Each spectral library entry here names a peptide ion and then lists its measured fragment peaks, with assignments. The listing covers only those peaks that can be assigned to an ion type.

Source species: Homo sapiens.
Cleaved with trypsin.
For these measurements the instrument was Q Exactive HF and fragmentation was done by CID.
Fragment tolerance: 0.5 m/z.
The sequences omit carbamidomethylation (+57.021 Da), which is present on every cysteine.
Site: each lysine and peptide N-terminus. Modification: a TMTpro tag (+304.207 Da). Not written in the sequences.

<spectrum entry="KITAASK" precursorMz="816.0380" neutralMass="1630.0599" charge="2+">
<msms>
<pt mz="451.32" intensity="42" label="y(1)"/>
<pt mz="538.29" intensity="44" label="y(2)"/>
<pt mz="609.39" intensity="36" label="y(3)"/>
<pt mz="680.41" intensity="30" label="y(4)"/>
<pt mz="681.29" intensity="11" label="y(4) M+1"/>
<pt mz="709.49" intensity="12" label="a(1)"/>
<pt mz="737.50" intensity="100" label="b(1)"/>
<pt mz="738.41" intensity="12" label="b(1) M+1"/>
<pt mz="781.44" intensity="62" label="y(5)"/>
<pt mz="782.55" intensity="23" label="y(5) M+1"/>
<pt mz="807.18" intensity="50" label="precursor-H2O++"/>
<pt mz="850.59" intensity="43" label="b(2)"/>
<pt mz="894.54" intensity="56" label="y(6)"/>
<pt mz="895.54" intensity="16" label="y(6) M+1"/>
<pt mz="951.63" intensity="28" label="b(3)"/>
<pt mz="952.49" intensity="8" label="b(3) M+1"/>
<pt mz="1022.66" intensity="33" label="b(4)"/>
<pt mz="1023.55" intensity="8" label="b(4) M+1"/>
<pt mz="1093.73" intensity="43" label="b(5)"/>
<pt mz="1094.62" intensity="13" label="b(5) M+1"/>
<pt mz="1180.75" intensity="21" label="b(6)"/>
<pt mz="1181.64" intensity="8" label="b(6) M+1"/>
</msms>
</spectrum>
Reliability: 99%